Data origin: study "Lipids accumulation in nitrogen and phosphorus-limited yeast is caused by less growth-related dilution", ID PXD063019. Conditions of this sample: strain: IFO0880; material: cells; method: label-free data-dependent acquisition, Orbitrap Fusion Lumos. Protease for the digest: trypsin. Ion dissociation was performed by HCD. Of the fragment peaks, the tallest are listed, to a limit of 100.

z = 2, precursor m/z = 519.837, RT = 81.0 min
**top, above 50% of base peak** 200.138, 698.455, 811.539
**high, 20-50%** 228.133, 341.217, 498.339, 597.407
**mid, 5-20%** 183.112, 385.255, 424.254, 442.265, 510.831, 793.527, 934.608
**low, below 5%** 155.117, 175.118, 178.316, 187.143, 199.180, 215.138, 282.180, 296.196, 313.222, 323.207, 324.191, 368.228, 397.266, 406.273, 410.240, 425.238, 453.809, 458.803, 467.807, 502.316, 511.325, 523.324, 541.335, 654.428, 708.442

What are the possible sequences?
- NLLTVLPLR 99%

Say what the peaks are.
* 698.455 = y6+
* 811.539 = y7+
* 200.138 = a2+
* 228.133 = b2+
* 597.407 = y5+
* 341.217 = b3+
* 498.339 = y4+
* 385.255 = y3+
* 510.831 = precursor-H2O++
* 793.527 = y7-H2O+
* 442.265 = b4+
* 424.254 = b4-H2O+
* 523.324 = b5-H2O+
* 397.266 = y7-H2O++
* 453.809 = y8-H2O++
* 323.207 = b3-H2O+
* 215.138 = int. LT
* 368.228 = y3-NH3+
* 324.191 = b3-NH3+
* 175.118 = y1+
* 425.238 = b4-NH3+
* 511.325 = precursor-NH3++
* 406.273 = y7++
* 187.143 = int. LT-CO
* 313.222 = a3+
* 541.335 = b5+

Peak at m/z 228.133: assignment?
m/z 228.133 is due to b2+, that is, the first 2 residues (NL), charge 1+.